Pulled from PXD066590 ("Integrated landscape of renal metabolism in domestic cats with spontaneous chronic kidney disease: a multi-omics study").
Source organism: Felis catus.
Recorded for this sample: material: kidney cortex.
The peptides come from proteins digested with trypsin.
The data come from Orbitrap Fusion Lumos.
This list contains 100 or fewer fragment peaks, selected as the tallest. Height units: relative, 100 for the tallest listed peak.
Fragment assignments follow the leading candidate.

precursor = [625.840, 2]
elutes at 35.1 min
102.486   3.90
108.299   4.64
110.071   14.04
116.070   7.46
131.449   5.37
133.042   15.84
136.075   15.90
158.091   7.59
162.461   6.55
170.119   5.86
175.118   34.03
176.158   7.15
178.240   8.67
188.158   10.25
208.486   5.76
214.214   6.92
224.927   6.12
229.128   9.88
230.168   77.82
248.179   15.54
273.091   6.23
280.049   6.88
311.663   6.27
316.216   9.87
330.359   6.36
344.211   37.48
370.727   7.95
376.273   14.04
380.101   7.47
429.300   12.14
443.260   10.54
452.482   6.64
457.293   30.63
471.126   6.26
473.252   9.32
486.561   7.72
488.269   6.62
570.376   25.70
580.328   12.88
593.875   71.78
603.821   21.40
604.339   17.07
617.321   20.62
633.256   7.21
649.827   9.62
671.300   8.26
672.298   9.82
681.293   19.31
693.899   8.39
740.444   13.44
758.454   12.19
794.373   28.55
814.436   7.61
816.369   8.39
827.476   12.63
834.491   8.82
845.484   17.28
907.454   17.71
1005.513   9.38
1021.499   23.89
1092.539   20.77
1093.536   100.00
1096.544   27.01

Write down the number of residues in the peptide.
Its length is 9 residues.

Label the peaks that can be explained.
  175.118 y1 +R
  681.293 y6
  794.373 y7 +L
  907.454 y8 +L
  344.211 b1 +(tmt)-N
  457.293 b2 +L
  570.376 b3 +L
  758.454 b5 +ST
  845.484 b6 +S
  1005.513 b7 +C(cam)
  158.091 y1-NH3
  229.128 y2-NH3
  740.444 b5-H2O
  827.476 b6-H2O
  316.216 a1
  429.300 a2
  617.321 precursor-NH3++
  133.042 immonium C(cam)
  230.168 cleaved tag

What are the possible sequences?
(tmt)-NLLSTSC(cam)AR, probability 99%

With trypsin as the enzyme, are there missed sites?
Missed sites: 0.

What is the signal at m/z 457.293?
m/z 457.293 is identified as b2, representing the first 2 residues (NL), charge 1+.

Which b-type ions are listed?
b1, b2, b3, b5, b6 and b7.

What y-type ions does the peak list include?
y1, y6, y7 and y8.